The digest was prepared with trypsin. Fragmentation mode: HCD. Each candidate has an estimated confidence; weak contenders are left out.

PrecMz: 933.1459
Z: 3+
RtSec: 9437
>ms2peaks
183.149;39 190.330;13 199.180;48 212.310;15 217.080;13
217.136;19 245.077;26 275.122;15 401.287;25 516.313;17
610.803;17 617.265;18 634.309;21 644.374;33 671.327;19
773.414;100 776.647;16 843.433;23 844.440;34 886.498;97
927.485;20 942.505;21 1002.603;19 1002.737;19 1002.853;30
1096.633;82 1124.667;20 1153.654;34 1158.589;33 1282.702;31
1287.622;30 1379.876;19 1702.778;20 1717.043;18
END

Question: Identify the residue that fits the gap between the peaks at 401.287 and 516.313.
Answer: The distance between the peaks is 115.026, which fits the residue mass of aspartate (D), 115.027.

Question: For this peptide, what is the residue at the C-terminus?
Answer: That is arginine (R).

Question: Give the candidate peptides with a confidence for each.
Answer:
#1 LIGATSHYVTDELDEGPIIEQDIIR	99%

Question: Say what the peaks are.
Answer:
199.180,a2
217.080,internal TD
245.077,internal DE
401.287,y3
516.313,y4
644.374,y5
773.414,y6
843.433,b8
886.498,y7
942.505,b9
1096.633,y9
1153.654,y10
1158.589,b11
1282.702,y11
1287.622,b12

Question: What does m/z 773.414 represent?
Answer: The signal at m/z 773.414 is annotated y6: the last 6 residues (EQDIIR), charge 1+.

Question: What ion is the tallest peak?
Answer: Assignment for m/z 773.414: y6, i.e. the last 6 residues (EQDIIR), charge 1+.